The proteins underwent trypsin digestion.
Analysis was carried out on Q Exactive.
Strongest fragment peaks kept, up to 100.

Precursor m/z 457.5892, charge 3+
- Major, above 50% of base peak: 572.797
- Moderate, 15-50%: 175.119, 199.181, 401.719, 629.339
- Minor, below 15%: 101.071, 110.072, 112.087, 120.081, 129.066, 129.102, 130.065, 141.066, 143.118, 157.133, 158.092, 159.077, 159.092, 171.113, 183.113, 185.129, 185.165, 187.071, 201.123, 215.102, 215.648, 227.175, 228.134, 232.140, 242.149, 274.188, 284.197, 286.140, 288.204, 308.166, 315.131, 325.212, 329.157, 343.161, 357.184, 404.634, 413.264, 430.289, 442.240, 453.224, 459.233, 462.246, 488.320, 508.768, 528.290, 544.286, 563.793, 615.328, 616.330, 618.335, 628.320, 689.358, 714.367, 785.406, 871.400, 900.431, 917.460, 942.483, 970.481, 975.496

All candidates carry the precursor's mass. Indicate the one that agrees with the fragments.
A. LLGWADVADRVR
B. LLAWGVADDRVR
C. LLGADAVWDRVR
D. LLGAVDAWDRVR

Answer: D (LLGAVDAWDRVR). Number of matched b and y ions: 9 for A, 7 for B, 10 for C and 13 for D.

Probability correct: 99%
Fragment matches:
y1 175.119
y2 274.188
y3 430.289
y3^2 215.648
y6^2 401.719
y7 917.460
y7^2 459.233
y8^2 508.768
y9^2 544.286
y10^2 572.797
y11^2 629.339
b2 227.175
b3 284.197
y1-NH3 158.092
y3-NH3 413.264
y4-NH3 528.290
y5-NH3 714.367
y6-NH3 785.406
y7-NH3 900.431
y10-H2O^2 563.793
a2 199.181
int(GA-CO) 101.071
int(GA) 129.066
int(LG-CO) 143.118
int(DA-CO) 159.077
int(LG) 171.113
int(DA) 187.071
int(VD) 215.102
int(GAV) 228.134
int(LGA) 242.149
int(AVD) 286.140
int(GAVD) 343.161
imm R-NH3 112.087
imm W 159.092